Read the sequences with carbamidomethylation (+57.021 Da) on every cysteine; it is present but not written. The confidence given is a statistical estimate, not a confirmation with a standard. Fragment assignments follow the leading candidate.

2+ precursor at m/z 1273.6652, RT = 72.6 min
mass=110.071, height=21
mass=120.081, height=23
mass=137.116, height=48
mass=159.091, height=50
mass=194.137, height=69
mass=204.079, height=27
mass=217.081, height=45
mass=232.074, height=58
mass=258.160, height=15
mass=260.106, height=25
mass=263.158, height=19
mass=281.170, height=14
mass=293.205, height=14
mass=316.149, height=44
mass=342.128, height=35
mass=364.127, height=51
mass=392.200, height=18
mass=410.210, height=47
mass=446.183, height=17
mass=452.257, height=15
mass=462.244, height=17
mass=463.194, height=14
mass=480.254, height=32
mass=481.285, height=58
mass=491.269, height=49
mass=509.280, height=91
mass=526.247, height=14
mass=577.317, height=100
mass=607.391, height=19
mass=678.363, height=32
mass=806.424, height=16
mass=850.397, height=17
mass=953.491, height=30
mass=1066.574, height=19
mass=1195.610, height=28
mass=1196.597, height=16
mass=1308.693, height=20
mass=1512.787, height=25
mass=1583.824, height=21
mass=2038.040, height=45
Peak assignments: 577.317 -> y5 | 678.363 -> y6 +T | 806.424 -> y7 +Q | 953.491 -> y8 +F | 1066.574 -> y9 +L | 1195.610 -> y10 +E | 1308.693 -> y11 +I | 1512.787 -> y13 +GF | 1583.824 -> y14 +A | 2038.040 -> y18 | 194.137 -> b2 +GK[Label:13C(6)15N(2)] | 281.170 -> b3 +S | 410.210 -> b4 +E | 509.280 -> b5 +V | 850.397 -> b8 +PED | 1196.597 -> b22²⁺ | 137.116 -> y1-H2O | 263.158 -> b3-H2O | 392.200 -> b4-H2O | 491.269 -> b5-H2O | 481.285 -> a5 | 217.081 -> int. SE | 316.149 -> int. SEV | 342.128 -> int. PED | 452.257 -> int. K[Label:13C(6)15N(2)]SEV | 526.247 -> int. PEDLA | 110.071 -> imm H | 120.081 -> imm F
Peptide: GK[Label:13C(6)15N(2)]SEVPEDLAGFIELFQTPSHTK[Label:13C(6)15N(2)]
Conf.: 99%
Close rivals: none found
PTMs: a heavy SILAC label on K2 and a heavy SILAC label on K23; Intensity explained: 74%; Bonds covered: 15 of 22; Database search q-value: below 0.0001; Species: Homo sapiens; Observed mass: 2545.316 Da

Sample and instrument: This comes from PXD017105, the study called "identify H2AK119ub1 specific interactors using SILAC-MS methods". The sample under study is from Homo sapiens. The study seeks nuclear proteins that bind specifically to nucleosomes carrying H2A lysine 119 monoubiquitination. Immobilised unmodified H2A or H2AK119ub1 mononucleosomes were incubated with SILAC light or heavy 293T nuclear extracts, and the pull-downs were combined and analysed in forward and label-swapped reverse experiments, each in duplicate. The sample: strain: HEK293T; material: nuclear extract pull-down; extract: mononucleosome pull-down, in-gel digest; bait: H2AK119ub1 mononucleosome and unmodified H2A mononucleosome mixed. The sample was digested using trypsin. Data were collected with HCD fragmentation on Q Exactive.